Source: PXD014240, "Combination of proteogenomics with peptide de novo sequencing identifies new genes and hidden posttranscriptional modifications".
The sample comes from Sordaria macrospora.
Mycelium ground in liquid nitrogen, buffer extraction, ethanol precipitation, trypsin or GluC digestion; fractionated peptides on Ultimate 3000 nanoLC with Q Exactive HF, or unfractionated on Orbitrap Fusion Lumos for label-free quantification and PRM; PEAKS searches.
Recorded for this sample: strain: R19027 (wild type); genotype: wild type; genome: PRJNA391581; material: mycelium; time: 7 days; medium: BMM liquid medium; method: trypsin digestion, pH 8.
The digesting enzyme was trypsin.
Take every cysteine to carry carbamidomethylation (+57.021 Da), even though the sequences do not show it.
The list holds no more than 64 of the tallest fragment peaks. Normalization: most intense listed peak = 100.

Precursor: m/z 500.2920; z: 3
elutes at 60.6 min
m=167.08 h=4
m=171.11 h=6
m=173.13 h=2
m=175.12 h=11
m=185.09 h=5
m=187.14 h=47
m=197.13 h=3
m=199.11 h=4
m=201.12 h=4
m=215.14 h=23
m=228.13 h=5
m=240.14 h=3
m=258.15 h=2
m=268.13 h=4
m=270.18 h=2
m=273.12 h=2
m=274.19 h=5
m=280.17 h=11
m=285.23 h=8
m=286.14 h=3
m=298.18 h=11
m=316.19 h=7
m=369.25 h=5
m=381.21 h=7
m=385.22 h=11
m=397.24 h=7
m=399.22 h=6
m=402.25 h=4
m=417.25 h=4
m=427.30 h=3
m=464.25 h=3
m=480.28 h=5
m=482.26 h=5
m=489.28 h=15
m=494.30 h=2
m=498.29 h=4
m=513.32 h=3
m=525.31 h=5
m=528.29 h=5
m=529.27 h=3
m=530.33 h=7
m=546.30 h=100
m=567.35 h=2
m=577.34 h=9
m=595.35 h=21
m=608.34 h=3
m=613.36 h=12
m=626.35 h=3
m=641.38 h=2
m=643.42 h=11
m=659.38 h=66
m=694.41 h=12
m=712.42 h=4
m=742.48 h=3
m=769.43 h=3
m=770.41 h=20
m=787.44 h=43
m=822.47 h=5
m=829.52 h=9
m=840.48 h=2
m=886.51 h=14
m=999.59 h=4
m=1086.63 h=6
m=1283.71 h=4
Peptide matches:
* TLTPSLVQLGSQVR (prob. 99%)
PTMs: none; Molecular formula: C65H115N19O21; Bonds covered: 12 of 13; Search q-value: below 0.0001; From protein: D-isomer specific 2-hydroxyacid dehydrogenase NAD-binding domain-containing protein (SMACR_09303, A0A8S8ZUD4); Position in protein: 188-201; Measured neutral mass: 1497.854 Da; Residues whose order the peaks leave open: T1-L2
Fragment ions: 546.30 is y5+ | 659.38 is y6+ | 187.14 is a2+ | 787.44 is y7+ | 215.14 is b2+ | 595.35 is b6-H2O+ | 770.41 is y7-NH3+ | 489.28 is y4+ | 886.51 is y8+ | 694.41 is b7-H2O+ | 613.36 is b6+ | 175.12 is y1+ | 385.22 is y3-NH3+ | 298.18 is b3-H2O+ | 316.19 is b3+ | 397.24 is internal-PSLV | 171.11 is internal-LG | 1086.63 is y10+ | 399.22 is internal-LTPS | 228.13 is internal-VQ | 274.19 is y2+ | 822.47 is b8-H2O+ | 482.26 is b5-H2O+ | 185.09 is internal-PS | 528.29 is y5-H2O+ | 268.13 is internal-TPS-H2O | 402.25 is y3+ | 199.11 is internal-TP | 167.08 is internal-PS-H2O | 999.59 is y9+ | 712.42 is b7+ | 201.12 is internal-SL | 197.13 is b2-H2O+ | 769.43 is y7-H2O+ | 240.14 is internal-LGS-H2O | 286.14 is internal-TPS | 529.27 is y5-NH3+ | 273.12 is internal-GSQ | 840.48 is b8+ | 173.13 is internal-SL-CO | 258.15 is internal-LGS | 641.38 is y6-H2O+